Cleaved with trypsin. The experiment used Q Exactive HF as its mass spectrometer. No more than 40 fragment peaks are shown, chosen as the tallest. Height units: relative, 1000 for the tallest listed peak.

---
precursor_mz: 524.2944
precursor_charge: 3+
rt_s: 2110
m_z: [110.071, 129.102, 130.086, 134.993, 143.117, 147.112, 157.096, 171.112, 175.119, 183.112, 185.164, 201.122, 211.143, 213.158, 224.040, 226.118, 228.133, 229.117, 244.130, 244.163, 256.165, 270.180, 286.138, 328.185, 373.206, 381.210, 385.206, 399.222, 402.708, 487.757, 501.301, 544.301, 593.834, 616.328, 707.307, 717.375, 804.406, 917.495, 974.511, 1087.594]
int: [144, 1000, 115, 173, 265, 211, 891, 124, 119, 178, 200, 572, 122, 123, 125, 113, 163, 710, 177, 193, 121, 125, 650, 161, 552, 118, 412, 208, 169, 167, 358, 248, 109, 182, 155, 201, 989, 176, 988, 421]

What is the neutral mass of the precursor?
With 1.00728 as the proton mass, (m/z − 1.00728) × 3 = 1569.861 Da.

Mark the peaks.
129.102  a2+
130.086  y1-NH3+
143.117  int LG-CO
147.112  y1+
157.096  b2+
171.112  int LG
183.112  int IS-H2O
185.164  int VL-CO
201.122  int IS
213.158  int VL
229.117  int VE
244.130  int DK
256.165  b3+
270.180  int VLG
286.138  int GVE
328.185  int VEV
373.206  y3+
385.206  b4+
399.222  int EVLG
402.708  y7++
487.757  y9++
501.301  y4+
544.301  y10++
593.834  y11++
616.328  y5+
717.375  y6+
804.406  y7+
917.495  y8+
974.511  y9+
1087.594  y10+

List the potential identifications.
{"VGVEVLGISTDKPEK": 0.99}

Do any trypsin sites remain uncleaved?
None were missed.

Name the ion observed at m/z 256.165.
The peak at m/z 256.165 comes from b3+, that is, the first 3 residues (VGV), charge 1+.

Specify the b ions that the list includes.
b2, b3 and b4.